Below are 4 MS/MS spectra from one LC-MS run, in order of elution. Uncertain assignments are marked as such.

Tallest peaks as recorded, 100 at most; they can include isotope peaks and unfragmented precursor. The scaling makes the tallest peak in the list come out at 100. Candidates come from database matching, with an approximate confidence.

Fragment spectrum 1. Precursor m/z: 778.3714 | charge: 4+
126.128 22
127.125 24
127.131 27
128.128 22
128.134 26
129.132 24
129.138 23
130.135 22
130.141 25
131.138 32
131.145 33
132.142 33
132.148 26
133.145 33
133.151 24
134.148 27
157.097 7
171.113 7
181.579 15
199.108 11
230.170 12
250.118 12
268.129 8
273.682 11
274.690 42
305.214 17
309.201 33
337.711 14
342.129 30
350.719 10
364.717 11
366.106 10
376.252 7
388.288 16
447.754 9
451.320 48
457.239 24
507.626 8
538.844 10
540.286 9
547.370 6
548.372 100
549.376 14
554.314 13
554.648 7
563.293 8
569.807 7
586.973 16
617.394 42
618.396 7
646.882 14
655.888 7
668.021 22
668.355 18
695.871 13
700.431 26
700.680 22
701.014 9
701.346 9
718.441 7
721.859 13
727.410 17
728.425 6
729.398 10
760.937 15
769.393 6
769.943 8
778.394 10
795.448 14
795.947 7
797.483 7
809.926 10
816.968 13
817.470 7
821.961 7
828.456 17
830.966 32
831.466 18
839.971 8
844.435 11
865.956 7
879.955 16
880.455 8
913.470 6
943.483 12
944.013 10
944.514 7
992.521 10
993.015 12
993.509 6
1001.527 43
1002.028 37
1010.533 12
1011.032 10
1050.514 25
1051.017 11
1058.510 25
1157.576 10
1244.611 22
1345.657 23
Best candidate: [TMTpro]-RK[TMTpro]NS[Phospho]TDLDS[Phospho]APEDPTS[Phospho]PK[TMTpro] (highly likely, 95%); alternatively [TMTpro]-RK[TMTpro]NST[Phospho]DLDS[Phospho]APEDPTS[Phospho]PK[TMTpro] (less likely, 5%)
Modified residues: a TMTpro tag on the N-terminus, a TMTpro tag on K2, phosphorylation on S4, phosphorylation on S9, phosphorylation on S16 and a TMTpro tag on K18; Mass error: -0.9 ppm; Matched intensity: 55%; Precursor neutral mass: 3109.456 Da
Ions assigned (best match):
| m/z | ion |
|---|---|
| 451.320 | y1 |
| 548.372 | y2 |
| 274.690 | y2 2+ |
| 913.470 | y5 |
| 457.239 | y5 2+ |
| 695.871 | b6 2+ |
| 809.926 | b8 2+ |
| 540.286 | b8 3+ |
| 617.394 | y3-H3PO4 |
| 309.201 | y3-H3PO4 2+ |
| 718.441 | y4-H3PO4 |
| 538.844 | b4-H3PO4 2+ |
| 646.882 | b6-H3PO4 2+ |
| 760.937 | b8-H3PO4 2+ |
| 844.435 | b9-H3PO4 2+ |
| 879.955 | b10-H3PO4 2+ |
| 1050.514 | b13-H3PO4 2+ |
| 342.129 | internal PED |
| 366.106 | internal PTS[Phospho] |
| 305.214 | cleaved tag |
| 126.128 | tag reporter |
| 127.125 | tag reporter |
| 127.131 | tag reporter |
| 128.128 | tag reporter |
| 128.134 | tag reporter |
| 129.132 | tag reporter |
| 129.138 | tag reporter |
| 130.135 | tag reporter |
| 130.141 | tag reporter |
| 131.138 | tag reporter |
| 131.145 | tag reporter |
| 132.142 | tag reporter |
| 132.148 | tag reporter |
| 133.145 | tag reporter |
| 133.151 | tag reporter |
| 134.148 | tag reporter |
| 549.376 | y2 isotope |
| 618.396 | y3-H3PO4 isotope |
| 880.455 | b10-H3PO4 2+ isotope |
| 1051.017 | b13-H3PO4 2+ isotope |

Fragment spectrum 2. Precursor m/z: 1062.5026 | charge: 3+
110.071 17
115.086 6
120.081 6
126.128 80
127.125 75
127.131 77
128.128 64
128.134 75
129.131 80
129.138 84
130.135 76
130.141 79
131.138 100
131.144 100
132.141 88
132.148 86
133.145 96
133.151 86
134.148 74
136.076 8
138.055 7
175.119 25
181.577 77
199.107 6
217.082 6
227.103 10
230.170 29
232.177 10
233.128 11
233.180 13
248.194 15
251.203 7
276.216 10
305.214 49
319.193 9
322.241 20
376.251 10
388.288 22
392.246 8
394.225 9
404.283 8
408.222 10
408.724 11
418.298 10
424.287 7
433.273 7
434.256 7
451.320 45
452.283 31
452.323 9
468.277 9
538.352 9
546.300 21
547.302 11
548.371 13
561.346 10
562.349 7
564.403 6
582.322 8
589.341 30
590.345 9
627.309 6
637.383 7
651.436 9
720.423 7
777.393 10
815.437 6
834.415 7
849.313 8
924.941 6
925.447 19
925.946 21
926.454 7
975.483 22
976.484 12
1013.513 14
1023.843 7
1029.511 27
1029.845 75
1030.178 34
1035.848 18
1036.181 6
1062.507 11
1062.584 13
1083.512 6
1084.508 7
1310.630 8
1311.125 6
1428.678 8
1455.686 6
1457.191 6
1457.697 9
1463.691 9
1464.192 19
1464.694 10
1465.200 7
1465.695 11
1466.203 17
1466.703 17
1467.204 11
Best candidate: [TMTpro]-YGGIS[Phospho]TASVDFEQPTRDGLGSDNIGSR via the M+2 peak (more likely than not, 80%); alternatively [TMTpro]-YGGIST[Phospho]ASVDFEQPTRDGLGSDNIGSR via the M+2 peak (less likely, 5%)
Precursor neutral mass: 3184.486 Da (M+2 peak)
Ions assigned (best match):
| m/z | ion |
|---|---|
| 175.119 | y1 |
| 546.300 | y5 |
| 975.483 | y10 |
| 924.941 | y17 2+ |
| 468.277 | b1 |
| 582.322 | b3 |
| 120.081 | imm F |
| 136.076 | imm Y |
| 305.214 | cleaved tag |
| 126.128 | tag reporter |
| 127.125 | tag reporter |
| 127.131 | tag reporter |
| 128.128 | tag reporter |
| 128.134 | tag reporter |
| 129.131 | tag reporter |
| 129.138 | tag reporter |
| 130.135 | tag reporter |
| 130.141 | tag reporter |
| 131.138 | tag reporter |
| 131.144 | tag reporter |
| 132.141 | tag reporter |
| 132.148 | tag reporter |
| 133.145 | tag reporter |
| 133.151 | tag reporter |
| 134.148 | tag reporter |
| 547.302 | y5 isotope |
| 925.447 | y17 2+ isotope |
| 925.946 | y17 2+ 2nd isotope |
| 926.454 | y17 2+ 3rd isotope |
| 976.484 | y10 isotope |

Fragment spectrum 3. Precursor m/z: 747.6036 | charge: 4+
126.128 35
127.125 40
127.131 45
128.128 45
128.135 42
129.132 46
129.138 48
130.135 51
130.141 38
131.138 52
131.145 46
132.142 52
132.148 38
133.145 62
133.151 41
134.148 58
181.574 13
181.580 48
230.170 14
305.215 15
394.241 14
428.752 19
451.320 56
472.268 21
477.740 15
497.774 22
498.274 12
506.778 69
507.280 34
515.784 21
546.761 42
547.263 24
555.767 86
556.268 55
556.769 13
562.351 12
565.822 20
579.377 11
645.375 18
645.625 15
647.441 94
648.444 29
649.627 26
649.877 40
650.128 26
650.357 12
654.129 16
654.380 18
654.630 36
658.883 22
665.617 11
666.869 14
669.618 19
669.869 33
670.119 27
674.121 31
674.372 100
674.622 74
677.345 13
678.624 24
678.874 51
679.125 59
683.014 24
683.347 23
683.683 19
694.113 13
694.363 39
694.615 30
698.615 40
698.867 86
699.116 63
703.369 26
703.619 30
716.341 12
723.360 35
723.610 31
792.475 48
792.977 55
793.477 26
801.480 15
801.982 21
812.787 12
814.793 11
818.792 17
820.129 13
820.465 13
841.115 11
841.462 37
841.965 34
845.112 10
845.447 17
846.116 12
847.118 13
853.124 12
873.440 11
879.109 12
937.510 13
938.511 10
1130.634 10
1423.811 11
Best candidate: [TMTpro]-GSLS[Phospho]RS[Phospho]SS[Phospho]PVTELTARS[Phospho]PVK[TMTpro] (about even, 60%); alternatively [TMTpro]-GSLS[Phospho]RS[Phospho]SS[Phospho]PVTELT[Phospho]ARSPVK[TMTpro] (less likely, 10%); alternatively [TMTpro]-GSLS[Phospho]RSS[Phospho]S[Phospho]PVTELTARS[Phospho]PVK[TMTpro] (less likely, 5%); alternatively something else (less likely, 25%)
Precursor neutral mass: 2986.385 Da
Ions assigned (best match):
| m/z | ion |
|---|---|
| 451.320 | y1 |
| 647.441 | y3 |
| 841.462 | y12 2+ |
| 562.351 | b3 |
| 792.475 | y12-H3PO4 2+ |
| 394.241 | b5-H3PO4 2+ |
| 477.740 | b6-H3PO4 2+ |
| 305.215 | cleaved tag |
| 126.128 | tag reporter |
| 127.125 | tag reporter |
| 127.131 | tag reporter |
| 128.128 | tag reporter |
| 128.135 | tag reporter |
| 129.132 | tag reporter |
| 129.138 | tag reporter |
| 130.135 | tag reporter |
| 130.141 | tag reporter |
| 131.138 | tag reporter |
| 131.145 | tag reporter |
| 132.142 | tag reporter |
| 132.148 | tag reporter |
| 133.145 | tag reporter |
| 133.151 | tag reporter |
| 134.148 | tag reporter |
| 648.444 | y3 isotope |
| 792.977 | y12-H3PO4 2+ isotope |
| 793.477 | y12-H3PO4 2+ 2nd isotope |
| 841.965 | y12 2+ isotope |

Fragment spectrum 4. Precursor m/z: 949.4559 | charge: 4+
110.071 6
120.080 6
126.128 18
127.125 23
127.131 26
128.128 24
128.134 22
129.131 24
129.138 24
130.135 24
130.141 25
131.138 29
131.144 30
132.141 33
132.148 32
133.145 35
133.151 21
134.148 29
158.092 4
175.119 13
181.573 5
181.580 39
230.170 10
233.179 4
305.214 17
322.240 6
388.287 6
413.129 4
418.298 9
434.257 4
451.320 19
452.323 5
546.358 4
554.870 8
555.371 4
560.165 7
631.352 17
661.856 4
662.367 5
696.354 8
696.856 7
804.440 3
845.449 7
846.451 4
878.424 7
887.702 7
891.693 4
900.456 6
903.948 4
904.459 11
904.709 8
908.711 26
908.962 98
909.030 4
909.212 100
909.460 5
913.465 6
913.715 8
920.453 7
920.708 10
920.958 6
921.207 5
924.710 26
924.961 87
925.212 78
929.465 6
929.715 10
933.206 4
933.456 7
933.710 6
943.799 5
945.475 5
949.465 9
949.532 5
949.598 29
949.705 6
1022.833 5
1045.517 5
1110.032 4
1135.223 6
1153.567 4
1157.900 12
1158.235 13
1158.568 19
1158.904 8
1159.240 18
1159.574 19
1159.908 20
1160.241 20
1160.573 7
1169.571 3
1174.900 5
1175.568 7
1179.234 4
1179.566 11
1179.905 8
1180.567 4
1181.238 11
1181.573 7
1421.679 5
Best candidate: [TMTpro]-LQEEM[Oxidation]LQREEAESTLQS[Phospho]FRQDVDNASLAR via the M+1 peak (more likely than not, 75%); alternatively [TMTpro]-LQEEM[Oxidation]LQREEAES[Phospho]TLQSFRQDVDNASLAR via the M+1 peak (less likely, 10%); alternatively [TMTpro]-LQEEM[Oxidation]LQREEAEST[Phospho]LQSFRQDVDNASLAR via the M+1 peak (less likely, 5%)
Precursor neutral mass: 3793.794 Da (M+1 peak)
Ions assigned (best match):
| m/z | ion |
|---|---|
| 175.119 | y1 |
| 631.352 | y6 |
| 845.449 | y8 |
| 696.354 | y12 2+ |
| 418.298 | b1 |
| 546.358 | b2 |
| 804.440 | b4 |
| 903.948 | b12 2+ |
| 158.092 | y1-NH3 |
| 945.475 | y17-H3PO4 2+ |
| 1045.517 | b15-H2O 2+ |
| 1110.032 | b16-NH3 2+ |
| 924.710 | precursor-H3PO4 4+ |
| 933.206 | precursor-CH4SO 4+ |
| 120.080 | imm F |
| 305.214 | cleaved tag |
| 126.128 | tag reporter |
| 127.125 | tag reporter |
| 127.131 | tag reporter |
| 128.128 | tag reporter |
| 128.134 | tag reporter |
| 129.131 | tag reporter |
| 129.138 | tag reporter |
| 130.135 | tag reporter |
| 130.141 | tag reporter |
| 131.138 | tag reporter |
| 131.144 | tag reporter |
| 132.141 | tag reporter |
| 132.148 | tag reporter |
| 133.145 | tag reporter |
| 133.151 | tag reporter |
| 134.148 | tag reporter |
| 696.856 | y12 2+ isotope |
| 846.451 | y8 isotope |
| 924.961 | precursor-H3PO4 4+ isotope |
| 925.212 | precursor-H3PO4 4+ 2nd isotope |
| 933.456 | precursor-CH4SO 4+ isotope |
| 933.710 | precursor-CH4SO 4+ 2nd isotope |

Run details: Sample organism: Mus musculus. Conditions of this sample: material: bone marrow-derived macrophages. The protease here was trypsin. Fragmentation was carried out by HCD, with Orbitrap Eclipse as the instrument.